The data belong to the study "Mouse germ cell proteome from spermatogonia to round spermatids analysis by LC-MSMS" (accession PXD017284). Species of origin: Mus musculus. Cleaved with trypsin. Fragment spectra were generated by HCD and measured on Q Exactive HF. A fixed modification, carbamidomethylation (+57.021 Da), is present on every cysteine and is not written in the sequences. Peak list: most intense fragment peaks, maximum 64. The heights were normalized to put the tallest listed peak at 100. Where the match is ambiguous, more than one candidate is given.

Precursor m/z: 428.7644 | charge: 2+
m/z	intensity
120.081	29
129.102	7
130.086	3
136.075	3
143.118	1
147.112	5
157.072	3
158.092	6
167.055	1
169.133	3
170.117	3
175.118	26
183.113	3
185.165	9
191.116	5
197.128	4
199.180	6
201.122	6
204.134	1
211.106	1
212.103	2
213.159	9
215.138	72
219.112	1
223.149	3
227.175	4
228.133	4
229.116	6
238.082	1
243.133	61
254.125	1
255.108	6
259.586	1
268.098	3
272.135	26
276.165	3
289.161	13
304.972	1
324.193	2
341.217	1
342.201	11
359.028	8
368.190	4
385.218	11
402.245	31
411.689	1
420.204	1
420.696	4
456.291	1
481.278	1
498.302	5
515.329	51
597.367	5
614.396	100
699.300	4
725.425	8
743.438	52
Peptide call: IEVLINR, very high, 99%
Mods: none
Formula: C38H69N11O11
Precursor mass error: -4.1 ppm
Bonds covered: 6 of 6
Source protein: Synaptonemal complex central element protein 1 (Syce1, Q9D495)
Protein's organism: Mus musculus
Stretches of unproven order: none
Fragment ions: y5 614.396; a2 215.138; b2 243.133; y6 743.438; y4 515.329; y3 402.245; y2-NH3 272.135; y1 175.118; y2 289.161; b3 342.201; y3-NH3 385.218; int VL-CO 185.165; int VL 213.159; y6-H2O 725.425; y1-NH3 158.092; int LI-CO 199.180; int EV 229.116; int EV-CO 201.122; y4-NH3 498.302; y5-NH3 597.367; int IN 228.133; int LI 227.175; b3-H2O 324.193; int LIN 341.217; int EV-H2O 211.106